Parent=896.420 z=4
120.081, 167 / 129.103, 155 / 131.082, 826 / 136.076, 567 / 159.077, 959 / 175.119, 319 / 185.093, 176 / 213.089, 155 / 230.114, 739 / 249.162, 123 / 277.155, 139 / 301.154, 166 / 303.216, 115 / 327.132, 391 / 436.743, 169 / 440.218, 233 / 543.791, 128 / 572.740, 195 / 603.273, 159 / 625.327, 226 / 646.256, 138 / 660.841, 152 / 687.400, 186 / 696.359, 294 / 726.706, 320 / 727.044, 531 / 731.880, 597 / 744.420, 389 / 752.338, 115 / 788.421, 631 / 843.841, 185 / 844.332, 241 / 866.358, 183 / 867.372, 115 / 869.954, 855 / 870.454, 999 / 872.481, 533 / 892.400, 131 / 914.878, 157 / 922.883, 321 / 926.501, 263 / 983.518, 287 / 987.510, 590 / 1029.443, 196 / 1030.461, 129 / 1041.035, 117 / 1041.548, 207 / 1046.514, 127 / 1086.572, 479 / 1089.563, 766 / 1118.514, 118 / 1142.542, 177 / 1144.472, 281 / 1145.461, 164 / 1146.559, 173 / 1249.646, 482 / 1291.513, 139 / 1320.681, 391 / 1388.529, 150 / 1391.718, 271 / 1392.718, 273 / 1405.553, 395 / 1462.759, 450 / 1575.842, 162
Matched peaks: 175.119 y1 +R; 303.216 y2 +K; 687.400 y5 +PTW; 744.420 y6 +G; 872.481 y7 +Q; 436.743 y7^2; 987.510 y8 +D; 1086.572 y9 +V; 543.791 y9^2; 1249.646 y10 +Y; 625.327 y10^2; 1320.681 y11 +A; 660.841 y11^2; 1391.718 y12 +A; 696.359 y12^2; 1462.759 y13 +A; 731.880 y13^2; 1575.842 y14 +I; 788.421 y14^2; 869.954 y15^2 +Y; 926.501 y16^2 +L; 983.518 y17^2 +N; 1041.035 y18^2 +D; 1089.563 y19^2 +P; 726.706 y19^3; 1118.514 y29^3; 159.077 b2 +SA; 230.114 b3 +A; 301.154 b4 +A; 752.338 b8; 1029.443 b10 +NY; 1144.472 b11 +D; 572.740 b11^2; 1291.513 b12 +M(ox); 646.256 b12^2; 1405.553 b13 +N; 922.883 b17^2; 1388.529 b13-17; 131.082 a2; 185.093 int PD-28; 213.089 int PD; 249.162 int LY-28; 277.155 int LY; 327.132 int NPD; 440.218 int PDNL; 136.076 Y immonium; 727.044 y19^3 iso1; 870.454 y15^2 iso1; 1392.718 y12 iso1
Possible peptides: {"SAAANAEHNYDM(ox)NPDNLYIAAAYVDQGPTWKR": "very high"}
Modified residues: oxidation on M12
Molecular formula: C156H228N44O52S
Calculated mass: 3581.6270 Da
Explained intensity: 88%
Bond coverage: 24 of 31

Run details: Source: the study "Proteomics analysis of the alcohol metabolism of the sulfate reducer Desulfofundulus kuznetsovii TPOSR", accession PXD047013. The specimen is from Desulfofundulus sp. TPOSR. Sample details: strain: TPOSR (DSM 110707); genome: GCF_011393055.1; material: cells; treatment: lactate (20 mM) as electron donor; time: mid-exponential phase. Cleaved with trypsin. Precursors were fragmented using HCD; instrument: Orbitrap Exploris 480.